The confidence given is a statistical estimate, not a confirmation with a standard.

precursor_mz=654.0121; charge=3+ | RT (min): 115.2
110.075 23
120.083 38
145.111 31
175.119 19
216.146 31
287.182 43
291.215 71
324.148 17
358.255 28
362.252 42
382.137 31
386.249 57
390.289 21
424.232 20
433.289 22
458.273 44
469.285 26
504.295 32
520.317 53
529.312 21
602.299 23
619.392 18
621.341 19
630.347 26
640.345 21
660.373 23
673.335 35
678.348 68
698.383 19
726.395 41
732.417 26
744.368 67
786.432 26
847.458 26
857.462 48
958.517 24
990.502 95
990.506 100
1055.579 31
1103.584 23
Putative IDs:
1. [iTRAQ4plex]-LDRQFADILAAANQNR (0.90)
PTMs: an iTRAQ 4-plex tag on the N-terminus | Formula: C81[13C]3H138N27[15N]O26 | Calculated mass: 1959.0408 Da | Explained intensity: 29% | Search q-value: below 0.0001 | Organism: Acidithiobacillus ferrooxidans | Precursor neutral mass: 1959.014 Da | Residues whose order the peaks leave open: L1-R3, Q4-D7, A12-N15
Labelled peaks: 175.12 -> y1; 602.30 -> y5; 673.34 -> y6; 744.37 -> y7; 857.46 -> y8; 529.31 -> b3; 990.51 -> b7; 1103.58 -> b8; 640.35 -> b4-NH3; 786.43 -> b5-H2O; 120.08 -> imm F

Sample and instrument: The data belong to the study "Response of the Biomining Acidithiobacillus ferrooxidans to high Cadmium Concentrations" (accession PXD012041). Origin (species): Acidithiobacillus ferrooxidans ATCC 53993. Sample details: strain: ATCC 53993; material: cells; itraq mix: control (114), adapted to 100 mM CdSO4 (115), 60 min shock in 75 mM CdSO4 (116). Digestion protease: trypsin. Note that the instrument was TripleTOF 5600.